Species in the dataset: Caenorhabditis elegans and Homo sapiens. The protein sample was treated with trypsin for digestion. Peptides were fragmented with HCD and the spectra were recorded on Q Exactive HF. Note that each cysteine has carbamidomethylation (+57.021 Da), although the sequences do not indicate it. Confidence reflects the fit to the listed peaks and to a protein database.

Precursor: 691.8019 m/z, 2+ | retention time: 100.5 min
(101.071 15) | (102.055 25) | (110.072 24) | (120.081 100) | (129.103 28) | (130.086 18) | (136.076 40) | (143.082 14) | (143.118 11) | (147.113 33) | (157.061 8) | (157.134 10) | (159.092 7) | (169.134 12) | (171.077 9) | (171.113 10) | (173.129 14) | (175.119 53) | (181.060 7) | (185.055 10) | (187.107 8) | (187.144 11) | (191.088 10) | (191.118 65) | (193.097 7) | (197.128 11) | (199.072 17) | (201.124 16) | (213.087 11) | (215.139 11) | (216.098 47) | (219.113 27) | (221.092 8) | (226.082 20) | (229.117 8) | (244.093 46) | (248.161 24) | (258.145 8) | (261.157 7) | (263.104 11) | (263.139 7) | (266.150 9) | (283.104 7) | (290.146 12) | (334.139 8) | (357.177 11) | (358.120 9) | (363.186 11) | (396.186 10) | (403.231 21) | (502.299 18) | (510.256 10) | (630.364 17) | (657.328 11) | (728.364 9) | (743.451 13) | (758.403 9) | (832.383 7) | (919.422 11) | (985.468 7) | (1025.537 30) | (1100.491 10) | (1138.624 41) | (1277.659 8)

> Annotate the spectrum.
120.08: Imm-F
129.10: y1-H2O
130.09: y1-NH3
147.11: y1
191.12: a2
219.11: b2
248.16: y2
334.14: b3
363.19: y3
510.26: y4
657.33: y5
728.36: y6
985.47: y9-CH4SO
1100.49: y10-CH4SO

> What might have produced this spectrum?
AFDSSM[+15.9949]AFFDTK (prob. 99%)